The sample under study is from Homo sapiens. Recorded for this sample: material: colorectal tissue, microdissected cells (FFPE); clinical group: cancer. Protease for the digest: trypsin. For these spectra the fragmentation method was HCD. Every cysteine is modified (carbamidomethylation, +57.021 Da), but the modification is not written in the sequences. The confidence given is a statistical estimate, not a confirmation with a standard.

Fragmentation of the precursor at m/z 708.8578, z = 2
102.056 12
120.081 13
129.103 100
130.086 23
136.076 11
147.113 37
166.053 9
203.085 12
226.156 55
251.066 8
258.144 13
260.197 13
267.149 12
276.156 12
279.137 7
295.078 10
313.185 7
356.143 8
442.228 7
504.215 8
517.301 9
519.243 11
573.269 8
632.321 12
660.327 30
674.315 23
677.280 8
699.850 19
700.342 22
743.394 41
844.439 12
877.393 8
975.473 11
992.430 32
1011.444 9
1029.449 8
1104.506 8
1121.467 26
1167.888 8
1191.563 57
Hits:
- PKSEMTPEELQK: 0.99
Chemical formula: C60H101N15O22S; Calculated mass: 1415.6966 Da; Precursor mass error: +3.1 ppm; Bonds covered: 9 of 11; Measured neutral mass: 1415.701 Da
Peak labels: imm. E 102.056; y1-H2O 129.103; y1-NH3 130.086; y1 147.113; b2 226.156; y2-NH3 258.144; b3 313.185; internal-PEE 356.143; b4 442.228; y4 517.301; b5 573.269; y11 2+ 660.327; b6 674.315; prec-H2O 2+ 699.850; prec-NH3 2+ 700.342; y6 743.394; y7 844.439; y8 975.473; b9-H2O 1011.444; b9 1029.449; y9 1104.506; y10 1191.563